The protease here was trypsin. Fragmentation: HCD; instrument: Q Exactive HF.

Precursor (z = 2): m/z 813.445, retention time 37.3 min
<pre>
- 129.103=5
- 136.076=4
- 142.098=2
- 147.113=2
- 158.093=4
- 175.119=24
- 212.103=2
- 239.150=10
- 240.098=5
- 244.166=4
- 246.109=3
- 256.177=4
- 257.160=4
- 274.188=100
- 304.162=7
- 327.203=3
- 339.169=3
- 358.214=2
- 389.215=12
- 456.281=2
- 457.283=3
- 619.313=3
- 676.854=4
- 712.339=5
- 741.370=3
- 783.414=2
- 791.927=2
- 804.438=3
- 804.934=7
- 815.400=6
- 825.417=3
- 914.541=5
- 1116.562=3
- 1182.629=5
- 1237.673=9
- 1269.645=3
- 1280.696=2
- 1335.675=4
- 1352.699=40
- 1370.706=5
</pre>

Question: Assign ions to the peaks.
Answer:
* 175.119 = y1 +R
* 274.188 = y2 +V
* 389.215 = y3 +D
* 712.339 = y6 +HAD
* 825.417 = y7 +L
* 1182.629 = y10 +PFL
* 1370.706 = y12 +TS
* 256.177 = b2 +VR
* 914.541 = b8
* 1237.673 = b11 +HAD
* 1352.699 = b12 +D
* 676.854 = b12²⁺
* 158.093 = y1-NH3
* 257.160 = y2-NH3
* 239.150 = b2-NH3
* 1335.675 = b12-NH3
* 804.438 = precursor-H2O²⁺
* 804.934 = precursor-NH3²⁺
* 358.214 = internal PFL

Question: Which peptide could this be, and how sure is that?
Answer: VRTSPFLLHADDVR 0.99

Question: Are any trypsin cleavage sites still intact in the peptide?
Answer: 1; cleavage was missed after R2.

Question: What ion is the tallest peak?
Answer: Assignment for m/z 274.188: y2, i.e. the last 2 residues (VR), charge 1+.

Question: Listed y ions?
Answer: y1, y2, y3, y6, y7, y10 and y12.

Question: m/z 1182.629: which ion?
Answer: For m/z 1182.629, the assignment is y10: the last 10 residues (PFLLHADDVR), charge 1+.